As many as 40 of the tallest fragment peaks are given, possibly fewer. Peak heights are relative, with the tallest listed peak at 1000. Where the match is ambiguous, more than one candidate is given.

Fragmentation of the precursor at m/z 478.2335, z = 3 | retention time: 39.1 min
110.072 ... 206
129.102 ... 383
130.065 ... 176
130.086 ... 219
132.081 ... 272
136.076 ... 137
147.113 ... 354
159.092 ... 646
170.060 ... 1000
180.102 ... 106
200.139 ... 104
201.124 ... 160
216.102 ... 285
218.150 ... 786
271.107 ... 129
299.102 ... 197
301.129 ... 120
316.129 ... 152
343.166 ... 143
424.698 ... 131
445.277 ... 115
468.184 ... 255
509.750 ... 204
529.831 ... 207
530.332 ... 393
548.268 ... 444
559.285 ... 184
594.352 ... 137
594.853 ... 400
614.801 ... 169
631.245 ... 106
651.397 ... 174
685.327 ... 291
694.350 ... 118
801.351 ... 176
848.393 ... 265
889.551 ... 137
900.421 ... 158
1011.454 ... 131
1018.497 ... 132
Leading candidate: WQ[+0.9840]VGIYHGSADAK 0.99
Monoisotopic mass: 1431.6783 Da
Precursor mass error: +0.3 ppm
Share of listed intensity explained: 55%
Bonds covered: 7 of 12
Protein's organism: Homo sapiens
Observed mass: 1431.679 Da
Order not shown by the fragments: W1-Q2, G4-I5, G8-D11
Fragment ions:
110.07  immonium H
129.10  y1-H2O
130.09  y1-NH3
136.08  immonium Y
147.11  y1
159.09  immonium W
200.14  y2-H2O
201.12  y2-NH3
218.15  y2
299.10  b2-NH3
301.13  int. YH
316.13  b2
343.17  y7^2
424.70  y8^2
509.75  y10^2
548.27  y6
559.29  y11^2
614.80  y12-H2O^2
685.33  y7
848.39  y8
1018.50  y10

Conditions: The analysed material came from Homo sapiens. Proteins were cut into peptides with trypsin. The experiment used HCD for fragmentation.